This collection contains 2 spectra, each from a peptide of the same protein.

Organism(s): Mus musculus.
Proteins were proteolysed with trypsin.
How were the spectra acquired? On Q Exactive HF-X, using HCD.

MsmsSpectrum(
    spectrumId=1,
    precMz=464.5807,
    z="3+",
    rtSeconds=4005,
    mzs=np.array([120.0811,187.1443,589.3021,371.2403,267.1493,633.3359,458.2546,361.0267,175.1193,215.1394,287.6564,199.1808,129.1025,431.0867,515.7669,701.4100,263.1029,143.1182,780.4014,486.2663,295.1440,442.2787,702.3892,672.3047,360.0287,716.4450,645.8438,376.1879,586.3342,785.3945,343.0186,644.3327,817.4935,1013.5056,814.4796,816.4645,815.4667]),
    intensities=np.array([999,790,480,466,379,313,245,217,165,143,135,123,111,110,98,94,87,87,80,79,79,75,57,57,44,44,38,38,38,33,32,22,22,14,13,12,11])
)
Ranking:
* TLFDILDDRQR, firm, 99%
Fragment ions: F immonium = 120.0811, a2 = 187.1443, y9^2 = 589.3021, y7^2 = 458.2546, y1 = 175.1193, b2 = 215.1394, y4^2 = 287.6564, y8^2 = 515.7669, int(FD) = 263.1029, y5-NH3 = 672.3047, y10^2 = 645.8438, int(LFD) = 376.1879, y6-NH3 = 785.3945, y8-NH3 = 1013.5056

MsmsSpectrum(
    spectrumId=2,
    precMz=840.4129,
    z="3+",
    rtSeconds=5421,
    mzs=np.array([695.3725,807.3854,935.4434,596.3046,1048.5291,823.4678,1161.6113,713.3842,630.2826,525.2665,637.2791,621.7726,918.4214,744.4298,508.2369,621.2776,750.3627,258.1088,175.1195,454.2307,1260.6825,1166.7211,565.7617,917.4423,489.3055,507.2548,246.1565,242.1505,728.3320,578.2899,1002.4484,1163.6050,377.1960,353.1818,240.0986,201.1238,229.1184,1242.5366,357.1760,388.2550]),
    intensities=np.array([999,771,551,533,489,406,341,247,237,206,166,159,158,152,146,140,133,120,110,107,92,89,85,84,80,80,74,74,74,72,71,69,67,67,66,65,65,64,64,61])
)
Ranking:
* QMKELDQEQEVLLQGLEMMAR, firm, 99%
Fragment ions: y7 = 807.3854, y8 = 935.4434, y9 = 1048.5291, y10 = 1161.6113, b10^2 = 630.2826, y5 = 637.2791, b10-NH3^2 = 621.7726, y8-NH3 = 918.4214, y4 = 508.2369, b10-H2O^2 = 621.2776, y6 = 750.3627, int(QE) = 258.1088, y1 = 175.1195, y11 = 1260.6825, b9^2 = 565.7617, y2 = 246.1565, int(LQ) = 242.1505, b6-NH3 = 728.3320, b8 = 1002.4484, y3 = 377.1960, int(QE-H2O) = 240.0986, int(LD-CO) = 201.1238, int(LD) = 229.1184, b10-NH3 = 1242.5366, int(LDQ) = 357.1760

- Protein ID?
  Suppressor APC domain-containing protein 2 (Sapcd2, Q9D818).

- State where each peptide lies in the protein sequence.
  TLFDILDDRQR (34-44), QMKELDQEQEVLLQGLEMMAR (230-250).

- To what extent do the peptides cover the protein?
  The peptides include 32 of the 391 residues of the protein (8%).